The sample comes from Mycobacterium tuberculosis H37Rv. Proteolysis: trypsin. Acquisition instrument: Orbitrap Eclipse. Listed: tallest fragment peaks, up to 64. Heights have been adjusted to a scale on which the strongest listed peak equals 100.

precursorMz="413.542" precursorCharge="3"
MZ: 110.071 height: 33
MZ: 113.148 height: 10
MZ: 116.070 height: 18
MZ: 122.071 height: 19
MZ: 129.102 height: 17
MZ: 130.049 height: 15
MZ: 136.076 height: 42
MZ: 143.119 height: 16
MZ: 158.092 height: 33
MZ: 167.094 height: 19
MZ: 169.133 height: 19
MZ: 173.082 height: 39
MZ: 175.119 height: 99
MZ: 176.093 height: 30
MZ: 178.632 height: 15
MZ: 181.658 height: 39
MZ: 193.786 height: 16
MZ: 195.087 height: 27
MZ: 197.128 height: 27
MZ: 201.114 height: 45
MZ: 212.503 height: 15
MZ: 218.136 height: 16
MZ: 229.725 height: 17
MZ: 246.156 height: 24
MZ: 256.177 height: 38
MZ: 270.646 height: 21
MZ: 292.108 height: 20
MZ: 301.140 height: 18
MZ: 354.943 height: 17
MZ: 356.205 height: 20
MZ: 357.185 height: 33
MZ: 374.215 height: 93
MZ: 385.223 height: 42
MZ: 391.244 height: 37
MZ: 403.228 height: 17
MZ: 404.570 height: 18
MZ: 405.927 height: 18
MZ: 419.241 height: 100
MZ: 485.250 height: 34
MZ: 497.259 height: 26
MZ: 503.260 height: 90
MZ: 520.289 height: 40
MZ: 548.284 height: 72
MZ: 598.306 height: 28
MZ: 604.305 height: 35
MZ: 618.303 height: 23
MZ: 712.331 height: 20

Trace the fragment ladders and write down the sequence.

The 3+ precursor ion, m/z 413.542, has neutral mass 1237.604 Da.

y ions in order from the C-terminus, measured from water plus a proton (19.018):
y1 175.119: +156.101 = R
y2 246.156: +71.037 = A
y3 374.215: +128.059 = Q
y4 503.260: +129.045 = E
y5 604.305: +101.045 = T
Beyond the last y ion, up to the whole peptide (MH+): 634.31 = a stretch that the mass alone does not identify

The b series goes from the N-terminus, and its starting value is a proton (1.007):
b2 256.177: +255.170 = a gap (could be R + V, in either order)
b3 419.241: +163.064 = Y
b4 548.284: +129.043 = E

From b 548.284, y 604.305 and the neutral mass: 87.03 = S

Result: <gap 255.170>YESTEQAR, incomplete where a mass is shown.

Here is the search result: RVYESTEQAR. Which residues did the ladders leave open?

RV accounts for the 255.170 gap (calc. 255.170).
Its calculated mass is 1237.605 Da, and the precursor gives 1237.604.

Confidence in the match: 0.99
Labelled peaks: 136.076 [imm. Y], 158.092 [y1-NH3+], 175.119 [y1+], 246.156 [y2+], 256.177 [b2+], 356.205 [y3-H2O+], 357.185 [y3-NH3+], 374.215 [y3+], 391.244 [a3+], 419.241 [b3+], 485.250 [y4-H2O+], 503.260 [y4+], 520.289 [a4+], 548.284 [b4+], 604.305 [y5+]